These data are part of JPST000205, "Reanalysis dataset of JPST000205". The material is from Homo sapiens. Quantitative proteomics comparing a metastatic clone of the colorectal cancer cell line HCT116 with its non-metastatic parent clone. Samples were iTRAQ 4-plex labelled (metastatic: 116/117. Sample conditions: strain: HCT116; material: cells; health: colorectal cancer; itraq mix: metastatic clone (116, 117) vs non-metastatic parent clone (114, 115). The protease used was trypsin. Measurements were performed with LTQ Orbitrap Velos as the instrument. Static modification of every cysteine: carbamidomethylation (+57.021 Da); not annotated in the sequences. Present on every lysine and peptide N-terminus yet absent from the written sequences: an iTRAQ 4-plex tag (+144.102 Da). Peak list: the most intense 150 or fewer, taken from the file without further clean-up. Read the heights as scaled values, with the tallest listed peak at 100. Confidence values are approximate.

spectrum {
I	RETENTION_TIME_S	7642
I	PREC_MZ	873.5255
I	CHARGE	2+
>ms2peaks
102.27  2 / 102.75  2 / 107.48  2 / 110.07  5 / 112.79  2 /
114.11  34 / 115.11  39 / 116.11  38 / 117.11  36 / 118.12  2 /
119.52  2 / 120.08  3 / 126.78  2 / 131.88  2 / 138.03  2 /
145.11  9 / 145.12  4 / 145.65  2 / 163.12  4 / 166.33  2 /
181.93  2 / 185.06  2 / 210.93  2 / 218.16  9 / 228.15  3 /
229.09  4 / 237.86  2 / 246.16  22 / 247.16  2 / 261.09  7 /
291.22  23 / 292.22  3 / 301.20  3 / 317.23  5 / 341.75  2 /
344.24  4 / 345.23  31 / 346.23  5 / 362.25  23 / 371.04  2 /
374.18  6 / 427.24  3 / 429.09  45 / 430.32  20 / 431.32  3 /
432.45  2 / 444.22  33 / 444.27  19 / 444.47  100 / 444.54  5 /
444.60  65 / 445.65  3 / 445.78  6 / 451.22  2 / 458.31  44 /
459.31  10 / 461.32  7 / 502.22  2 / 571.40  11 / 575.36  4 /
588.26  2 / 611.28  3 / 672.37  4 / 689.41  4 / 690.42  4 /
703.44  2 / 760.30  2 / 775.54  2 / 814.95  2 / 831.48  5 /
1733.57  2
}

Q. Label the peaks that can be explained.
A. 291.22 y1+, 362.25 y2+, 461.32 y3+, 575.36 y4+, 689.41 y5+, 246.16 b1+, 345.23 b2+, 458.31 b3+, 571.40 b4+, 831.48 b6+, 344.24 y2-H2O+, 672.37 y5-NH3+, 218.16 a1+, 317.23 a2+, 430.32 a3+, 374.18 internal IME, 114.11 tag reporter, 115.11 tag reporter, 116.11 tag reporter, 117.11 tag reporter, 118.12 tag reporter iso1, 247.16 b1+ iso1, 292.22 y1+ iso1, 346.23 b2+ iso1, 431.32 a3+ iso1, 459.31 b3+ iso1

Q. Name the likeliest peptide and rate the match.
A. TVLIMELINNVAK
Match probability: 99%

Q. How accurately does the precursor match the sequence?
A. Against the calculated m/z of 873.5255, the error is 0.0 ppm.

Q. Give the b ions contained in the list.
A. b1, b2, b3, b4 and b6.

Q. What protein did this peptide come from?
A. ATP synthase F(1) complex subunit beta, mitochondrial (ATP5F1B, P06576), residues 213 to 225.

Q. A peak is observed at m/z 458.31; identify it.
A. Assignment for m/z 458.31: b3+, i.e. the first 3 residues (TVL), charge 1+.